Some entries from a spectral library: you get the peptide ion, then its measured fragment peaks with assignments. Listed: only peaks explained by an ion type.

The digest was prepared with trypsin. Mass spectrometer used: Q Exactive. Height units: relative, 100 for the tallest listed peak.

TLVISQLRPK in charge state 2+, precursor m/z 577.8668
m=84.0814 i=16 imm(K-NH3)
m=86.0968 i=90 imm(L/I)
m=101.0716 i=6 imm(Q)
m=129.1025 i=18 y1-H2O
m=130.0867 i=13 y1-NH3
m=147.1129 i=19 y1
m=185.1650 i=13 int LV-CO
m=187.1443 i=70 a2
m=213.1597 i=6 int LV
m=215.1390 i=74 b2
m=244.1657 i=4 y2
m=314.2076 i=22 b3
m=400.2668 i=4 y3
m=485.2834 i=5 int SQLR
m=513.3510 i=7 y4
m=641.4097 i=14 y5
m=711.4165 i=7 y6-NH3
m=728.4413 i=99 y6
m=824.4976 i=7 y7-NH3
m=841.5258 i=100 y7
m=911.5646 i=5 b8
m=923.5717 i=4 y8-NH3
m=940.5948 i=84 y8
m=1154.7236 i=7 precursor
Confidence: very strong, 99%

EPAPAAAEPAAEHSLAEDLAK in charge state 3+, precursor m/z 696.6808
m=147.1122 i=6 y1
m=169.0974 i=15 int PA
m=199.1079 i=5 a2
m=201.0873 i=2 int AE
m=209.0924 i=4 b2-H2O
m=218.1499 i=6 y2
m=227.1027 i=4 b2
m=240.1342 i=15 int APA
m=272.1237 i=3 int AAE
m=280.1297 i=2 b3-H2O
m=298.1386 i=3 b3
m=311.1712 i=9 int APAA
m=331.2340 i=5 y3
m=369.1766 i=5 int AAEP
m=377.1818 i=13 b4-H2O
m=440.2140 i=10 int PAAAE
m=446.2598 i=3 y4
m=448.2189 i=13 b5-H2O
m=506.2364 i=3 int PAAEH
m=519.2570 i=4 b6-H2O
m=575.3046 i=2 y5
m=646.3428 i=5 y6
m=759.4296 i=5 y7
m=846.4563 i=17 y8
m=983.5152 i=19 y9
m=1112.5592 i=8 y10
m=1183.5969 i=14 y11
m=1254.6340 i=4 y12
m=1333.6760 i=4 y13-H2O
m=1351.6892 i=100 y13
m=1551.7660 i=10 y15
m=1622.7983 i=12 y16
m=1790.8927 i=4 y18
Confidence: very strong, 99%

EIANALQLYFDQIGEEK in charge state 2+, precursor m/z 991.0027
m=136.0750 i=25 imm(Y)
m=147.1134 i=11 y1
m=215.1398 i=35 a2
m=243.1346 i=12 b2
m=257.1253 i=22 int ANA
m=276.1559 i=21 y2
m=410.2043 i=11 b4-H2O
m=462.2220 i=44 y4
m=481.2428 i=59 b5-H2O
m=499.2536 i=16 b5
m=575.3049 i=28 y5
m=686.3387 i=24 y6-NH3
m=703.3666 i=17 y6
m=818.3941 i=32 y7
m=965.4567 i=49 y8
m=1128.5215 i=100 y9
m=1241.6034 i=58 y10
m=1352.6344 i=33 y11-NH3
m=1369.6655 i=48 y11
m=1482.7510 i=13 y12
m=1483.7659 i=14 y12 iso1
Confidence: very strong, 99%